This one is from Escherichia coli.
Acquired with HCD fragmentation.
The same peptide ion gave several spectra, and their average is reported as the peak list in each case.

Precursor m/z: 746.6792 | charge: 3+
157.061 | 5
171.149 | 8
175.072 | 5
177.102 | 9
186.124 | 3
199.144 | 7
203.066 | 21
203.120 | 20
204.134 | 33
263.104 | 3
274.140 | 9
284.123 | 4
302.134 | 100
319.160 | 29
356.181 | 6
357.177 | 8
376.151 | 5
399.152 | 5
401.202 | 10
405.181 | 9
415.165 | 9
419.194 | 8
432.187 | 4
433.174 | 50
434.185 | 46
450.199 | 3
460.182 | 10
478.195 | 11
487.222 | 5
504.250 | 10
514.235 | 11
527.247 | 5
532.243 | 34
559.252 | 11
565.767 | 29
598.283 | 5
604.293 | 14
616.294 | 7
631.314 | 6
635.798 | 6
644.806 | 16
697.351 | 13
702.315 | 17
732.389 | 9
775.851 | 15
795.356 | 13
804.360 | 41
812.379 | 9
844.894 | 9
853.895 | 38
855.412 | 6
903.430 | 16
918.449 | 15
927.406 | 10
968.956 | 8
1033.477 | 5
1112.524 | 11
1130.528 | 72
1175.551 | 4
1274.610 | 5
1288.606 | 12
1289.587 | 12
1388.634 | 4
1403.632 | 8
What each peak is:
204.134 → y2
319.160 → y3
434.185 → y4
604.293 → y6
732.389 → y7
918.449 → y9
1033.477 → y10
1130.528 → y11
565.767 → y11 2+
616.294 → y12 2+
1288.606 → y13
644.806 → y13 2+
1403.632 → y14
702.315 → y14 2+
775.851 → y15 2+
804.360 → y16 2+
853.895 → y17 2+
903.430 → y18 2+
968.956 → y19 2+
203.066 → b2
302.134 → b3
433.174 → b4
532.243 → b5
631.314 → b6
186.124 → y2-H2O
1112.524 → y11-H2O
635.798 → y13-H2O 2+
795.356 → y16-H2O 2+
284.123 → b3-H2O
415.165 → b4-H2O
514.235 → b5-H2O
175.072 → a2
274.140 → a3
405.181 → a4
504.250 → a5
171.149 → int(VV-CO)
199.144 → int(VV)
263.104 → int(FD)
399.152 → int(PDGE)
419.194 → int(VGFD)
527.247 → int(PDGEK)
598.283 → int(PDGEKA)
Assignment: SDVMVVGFDGTPDGEKAVN[Deamidated]DGK
Conf.: 99%
Also possible: none in contention
Mods: deamidation on N19 | Share of listed intensity explained: 81% | Bonds covered: 17 of 21 | Protein's organism: Escherichia coli